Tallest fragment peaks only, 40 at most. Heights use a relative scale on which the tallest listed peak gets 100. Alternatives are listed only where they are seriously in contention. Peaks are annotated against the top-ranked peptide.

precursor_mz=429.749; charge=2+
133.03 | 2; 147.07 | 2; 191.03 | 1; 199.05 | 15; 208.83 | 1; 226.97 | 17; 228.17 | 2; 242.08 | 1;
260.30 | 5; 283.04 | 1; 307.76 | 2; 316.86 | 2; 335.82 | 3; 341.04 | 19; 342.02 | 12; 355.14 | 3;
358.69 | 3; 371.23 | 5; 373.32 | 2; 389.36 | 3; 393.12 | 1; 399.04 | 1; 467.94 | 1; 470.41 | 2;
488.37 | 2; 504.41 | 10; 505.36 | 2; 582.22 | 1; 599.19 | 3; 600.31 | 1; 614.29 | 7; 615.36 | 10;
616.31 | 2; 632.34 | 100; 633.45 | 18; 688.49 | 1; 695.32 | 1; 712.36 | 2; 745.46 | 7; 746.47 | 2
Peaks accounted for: 632.34 [y5], 633.45 [y5 M+1], 226.97 [b2], 199.05 [a2], 504.41 [y4], 615.36 [y5-NH3], 614.29 [y5-H2O], 745.46 [y6], 260.30 [y2], 371.23 [y3-H2O], 389.36 [y3], 599.19 [b5], 355.14 [b3], 616.31 [y5-NH3 M+1], 746.47 [y6 M+1], 307.76 [y5-H2O²⁺], 147.07 [y1], 505.36 [y4 M+1], 600.31 [b5 M+1]
ID: LLQDELK
Reliability: 98%
Other contenders: none in contention
Modified residues: none; Elemental formula: C38H67N9O13; Calculated monoisotopic mass: 857.4858 Da; Share of listed intensity explained: 78%; Cleavages seen: 6 of 6; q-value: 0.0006; Residues the ladder does not order: none

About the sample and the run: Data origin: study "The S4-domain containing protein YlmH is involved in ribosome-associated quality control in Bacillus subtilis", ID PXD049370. The origin of the sample is Bacillus subtilis subsp. subtilis str. 168. Sample details: strain: 168; material: cells; medium: LB; extract: anti-FLAG affinity pull-down, in-gel tryptic digest. Peptides were generated by digestion with trypsin. Instrument = Q Exactive Plus. MS2 resolution: low (0.5 m/z tolerance).